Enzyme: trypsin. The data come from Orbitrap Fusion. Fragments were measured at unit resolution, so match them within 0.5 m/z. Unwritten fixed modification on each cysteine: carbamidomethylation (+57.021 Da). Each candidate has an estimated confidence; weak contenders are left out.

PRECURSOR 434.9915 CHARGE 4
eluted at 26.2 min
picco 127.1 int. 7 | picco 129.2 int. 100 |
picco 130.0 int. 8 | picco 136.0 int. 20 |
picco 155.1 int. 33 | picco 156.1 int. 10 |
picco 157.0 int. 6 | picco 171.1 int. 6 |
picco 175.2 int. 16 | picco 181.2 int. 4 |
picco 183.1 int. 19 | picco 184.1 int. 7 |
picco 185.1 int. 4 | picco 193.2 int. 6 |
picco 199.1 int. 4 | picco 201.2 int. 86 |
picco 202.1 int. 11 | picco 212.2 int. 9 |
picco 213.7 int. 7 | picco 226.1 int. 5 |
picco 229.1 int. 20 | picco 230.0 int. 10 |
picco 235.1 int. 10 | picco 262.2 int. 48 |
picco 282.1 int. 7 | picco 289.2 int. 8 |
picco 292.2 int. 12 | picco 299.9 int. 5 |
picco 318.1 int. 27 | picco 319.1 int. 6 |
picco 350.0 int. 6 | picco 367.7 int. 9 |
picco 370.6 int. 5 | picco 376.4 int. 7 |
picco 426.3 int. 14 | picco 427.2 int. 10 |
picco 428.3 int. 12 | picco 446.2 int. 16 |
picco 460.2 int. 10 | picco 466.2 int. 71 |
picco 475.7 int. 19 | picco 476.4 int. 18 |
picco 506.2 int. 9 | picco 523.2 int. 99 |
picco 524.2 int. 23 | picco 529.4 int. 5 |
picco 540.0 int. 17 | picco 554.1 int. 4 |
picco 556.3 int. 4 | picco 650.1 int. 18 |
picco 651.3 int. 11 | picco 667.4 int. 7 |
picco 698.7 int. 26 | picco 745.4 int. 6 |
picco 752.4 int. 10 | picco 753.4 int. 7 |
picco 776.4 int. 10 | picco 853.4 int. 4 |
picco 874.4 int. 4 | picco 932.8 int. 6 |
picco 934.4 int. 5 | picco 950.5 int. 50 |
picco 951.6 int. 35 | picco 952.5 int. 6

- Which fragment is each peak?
  136.0 (Imm-Y); 175.2 (y1); 201.2 (a2); 213.7 (y3++); 229.1 (b2); 262.2 (y4++); 289.2 (y2); 426.3 (y3); 466.2 (y12+++); 475.7 (y8++); 506.2 (y4-NH3); 523.2 (y4); 524.2 (y4 M+1); 540.0 (y9++); 650.1 (y11++); 698.7 (y12++); 752.4 (y6); 853.4 (y7); 950.5 (y8); 951.6 (y8 M+1)

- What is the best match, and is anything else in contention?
  - IDLPGYKPTTKPHNR (near certain, 99%)

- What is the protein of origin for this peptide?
  Acetolactate synthase (ilvB, I7FZV4), residues 211 to 225.